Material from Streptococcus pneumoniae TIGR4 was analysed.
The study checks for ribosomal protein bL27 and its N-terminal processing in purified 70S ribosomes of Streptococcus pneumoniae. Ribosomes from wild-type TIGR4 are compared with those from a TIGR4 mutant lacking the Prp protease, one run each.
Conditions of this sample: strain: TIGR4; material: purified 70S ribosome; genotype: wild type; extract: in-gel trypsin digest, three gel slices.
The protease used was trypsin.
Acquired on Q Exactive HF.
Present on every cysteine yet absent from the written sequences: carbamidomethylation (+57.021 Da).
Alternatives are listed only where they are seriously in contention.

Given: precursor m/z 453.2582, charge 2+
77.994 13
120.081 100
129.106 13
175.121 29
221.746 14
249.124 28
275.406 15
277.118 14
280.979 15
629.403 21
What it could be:
* FEEVILR, 0.90
Elemental formula: C42H68N10O12; Theoretical neutral mass: 904.5018 Da; Precursor mass error: +0.0 ppm; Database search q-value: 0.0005; Protein: DUF4097 domain-containing protein (SP_0098, A0A0H2UMY5); Location: 133-139; Species: Streptococcus pneumoniae; Precursor neutral mass: 904.502 Da
Annotated peaks: y1 +R at 175.121, y5 at 629.403, b2 +FE at 277.118, a2 at 249.124, immonium F at 120.081